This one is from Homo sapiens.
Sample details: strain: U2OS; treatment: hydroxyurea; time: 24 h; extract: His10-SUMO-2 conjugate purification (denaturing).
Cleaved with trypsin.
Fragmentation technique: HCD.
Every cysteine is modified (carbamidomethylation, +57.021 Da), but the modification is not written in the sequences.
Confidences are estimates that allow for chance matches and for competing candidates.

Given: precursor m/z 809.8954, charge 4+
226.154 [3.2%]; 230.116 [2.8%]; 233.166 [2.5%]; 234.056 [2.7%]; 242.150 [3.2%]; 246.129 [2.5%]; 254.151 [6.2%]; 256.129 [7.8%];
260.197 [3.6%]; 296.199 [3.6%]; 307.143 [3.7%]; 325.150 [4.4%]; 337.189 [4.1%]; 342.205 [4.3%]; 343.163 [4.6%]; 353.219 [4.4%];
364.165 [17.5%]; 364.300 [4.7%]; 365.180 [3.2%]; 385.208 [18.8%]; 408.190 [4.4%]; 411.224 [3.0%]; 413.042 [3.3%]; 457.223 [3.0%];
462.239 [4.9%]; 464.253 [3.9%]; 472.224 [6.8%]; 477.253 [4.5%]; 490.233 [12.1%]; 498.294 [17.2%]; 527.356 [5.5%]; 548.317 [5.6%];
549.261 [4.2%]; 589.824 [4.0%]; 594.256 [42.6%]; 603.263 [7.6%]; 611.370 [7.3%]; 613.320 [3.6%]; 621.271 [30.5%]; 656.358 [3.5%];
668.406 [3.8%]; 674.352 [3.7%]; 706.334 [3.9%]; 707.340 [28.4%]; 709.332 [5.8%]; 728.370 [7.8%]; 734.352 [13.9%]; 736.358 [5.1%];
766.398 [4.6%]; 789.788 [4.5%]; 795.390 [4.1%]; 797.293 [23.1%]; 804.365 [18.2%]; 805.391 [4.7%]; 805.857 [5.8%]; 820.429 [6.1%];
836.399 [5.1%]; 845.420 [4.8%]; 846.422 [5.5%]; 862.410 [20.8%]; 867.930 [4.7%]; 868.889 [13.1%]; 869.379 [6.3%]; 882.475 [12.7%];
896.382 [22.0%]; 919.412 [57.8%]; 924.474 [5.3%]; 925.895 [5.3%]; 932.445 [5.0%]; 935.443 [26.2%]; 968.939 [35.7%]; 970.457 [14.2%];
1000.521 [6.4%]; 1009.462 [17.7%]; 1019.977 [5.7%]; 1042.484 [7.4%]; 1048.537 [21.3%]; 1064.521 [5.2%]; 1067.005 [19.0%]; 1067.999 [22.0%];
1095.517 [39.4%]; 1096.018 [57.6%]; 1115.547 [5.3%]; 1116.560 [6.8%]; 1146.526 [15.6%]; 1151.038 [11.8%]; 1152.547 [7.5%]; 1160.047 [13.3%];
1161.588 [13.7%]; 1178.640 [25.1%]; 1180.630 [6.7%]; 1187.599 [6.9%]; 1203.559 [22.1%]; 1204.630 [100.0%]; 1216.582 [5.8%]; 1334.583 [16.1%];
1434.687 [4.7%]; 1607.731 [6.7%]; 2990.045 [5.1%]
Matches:
- ALPASSFMLQGPVVTESSVMGHLVCCLCGK isolated at M+1 [moderate, 75%]
- ALPASSFMLQ[Deamidated]GPVVTESSVMGHLVCCLCGK [very weak, 15%]
Precursor neutral mass: 3235.552 Da (M+1 peak)
Interpreted peaks for the first candidate:
y3 364.165
y4 477.253
y7 896.382
y8 1009.462
y9 1146.526
y10 1203.559
y11 1334.583
y14 1607.731
y14^2+ 804.365
y15^2+ 868.889
y16^2+ 919.412
y17^2+ 968.939
y19^2+ 1067.005
y20^2+ 1095.517
b4 353.219
b7 674.352
b8 805.391
y21-17^2+ 1151.038
b23-18^2+ 1161.588
internal GPV 254.151
internal PAS 256.129
internal PVV 296.199
internal PASS 343.163
internal PASSF 490.233
internal PVVTES 613.320
internal PASSFM 621.271
y20^2+ iso1 1096.018